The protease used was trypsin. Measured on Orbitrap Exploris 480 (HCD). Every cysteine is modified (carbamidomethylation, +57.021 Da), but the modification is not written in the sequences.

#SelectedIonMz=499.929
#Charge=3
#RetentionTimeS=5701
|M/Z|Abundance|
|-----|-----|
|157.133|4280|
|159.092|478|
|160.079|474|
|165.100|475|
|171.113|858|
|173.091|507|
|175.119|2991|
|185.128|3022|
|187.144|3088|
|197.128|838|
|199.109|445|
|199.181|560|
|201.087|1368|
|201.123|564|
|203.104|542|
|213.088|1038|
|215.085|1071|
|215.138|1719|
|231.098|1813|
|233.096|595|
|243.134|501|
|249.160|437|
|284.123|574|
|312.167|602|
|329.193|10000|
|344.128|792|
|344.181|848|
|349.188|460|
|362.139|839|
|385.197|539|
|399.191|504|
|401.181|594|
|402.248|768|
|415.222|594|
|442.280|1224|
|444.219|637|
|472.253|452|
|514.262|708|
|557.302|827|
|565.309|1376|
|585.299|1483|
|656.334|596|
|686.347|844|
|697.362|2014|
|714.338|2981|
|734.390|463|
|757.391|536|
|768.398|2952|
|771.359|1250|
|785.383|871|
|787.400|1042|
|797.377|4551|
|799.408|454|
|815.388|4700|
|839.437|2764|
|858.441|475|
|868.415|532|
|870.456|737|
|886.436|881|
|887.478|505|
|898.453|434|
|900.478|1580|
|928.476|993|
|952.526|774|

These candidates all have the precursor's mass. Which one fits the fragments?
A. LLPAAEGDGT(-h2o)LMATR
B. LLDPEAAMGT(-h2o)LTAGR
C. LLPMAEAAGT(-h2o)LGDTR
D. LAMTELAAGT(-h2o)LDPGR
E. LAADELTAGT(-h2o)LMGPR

D, that is, LAMTELAAGT(-h2o)LDPGR.

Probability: 0.90
Interpreted peaks: 175.12 [y1], 329.19 [y3], 165.10 [y3^2+], 444.22 [y4], 557.30 [y5], 697.36 [y7], 349.19 [y7^2+], 768.40 [y8], 839.44 [y9], 952.53 [y10], 185.13 [b2], 858.44 [b9], 312.17 [y3-NH3], 157.13 [a2], 344.13 [int. MTE-H2O], 344.18 [int. TEL], 362.14 [int. MTE]